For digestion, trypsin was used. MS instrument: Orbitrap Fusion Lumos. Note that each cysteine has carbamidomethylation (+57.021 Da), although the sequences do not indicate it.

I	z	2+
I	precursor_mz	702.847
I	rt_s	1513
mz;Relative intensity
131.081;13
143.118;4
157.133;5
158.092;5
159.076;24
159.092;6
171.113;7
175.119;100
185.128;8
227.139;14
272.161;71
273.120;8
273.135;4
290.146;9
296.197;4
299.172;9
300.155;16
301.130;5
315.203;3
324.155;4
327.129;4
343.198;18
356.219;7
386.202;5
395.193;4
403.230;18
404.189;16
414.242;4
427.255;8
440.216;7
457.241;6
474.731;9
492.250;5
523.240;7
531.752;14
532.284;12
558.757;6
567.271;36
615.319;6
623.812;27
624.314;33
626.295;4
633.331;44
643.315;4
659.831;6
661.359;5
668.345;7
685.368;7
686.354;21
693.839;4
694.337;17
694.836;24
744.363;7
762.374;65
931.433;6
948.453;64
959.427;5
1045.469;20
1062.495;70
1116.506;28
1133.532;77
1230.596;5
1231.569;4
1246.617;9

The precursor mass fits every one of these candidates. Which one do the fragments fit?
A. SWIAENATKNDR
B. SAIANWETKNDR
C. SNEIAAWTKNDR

Answer: B
Count of matched b and y ions: 6 for A, 19 for B and 6 for C.

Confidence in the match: confident
Peak identities:
  175.119 y1
  290.146 y2
  404.189 y3
  532.284 y4
  633.331 y5
  762.374 y6
  948.453 y7
  474.731 y7 2+
  1062.495 y8
  531.752 y8 2+
  1133.532 y9
  567.271 y9 2+
  1246.617 y10
  623.812 y10 2+
  159.076 b2
  272.161 b3
  343.198 b4
  457.241 b5
  643.315 b6
  158.092 y1-NH3
  273.120 y2-NH3
  615.319 y5-H2O
  744.363 y6-H2O
  931.433 y7-NH3
  1045.469 y8-NH3
  523.240 y8-NH3 2+
  1116.506 y9-NH3
  558.757 y9-NH3 2+
  440.216 b5-NH3
  626.295 b6-NH3
  492.250 b9-H2O 2+
  131.081 a2
  315.203 a4
  693.839 precursor-H2O 2+
  694.337 precursor-NH3 2+
  157.133 int AI-CO
  185.128 int AI
  273.135 int NW-CO
  299.172 int IAN
  301.130 int NW
  159.092 imm(W)
  624.314 y10 2+ isotope
  694.836 precursor-NH3 2+ isotope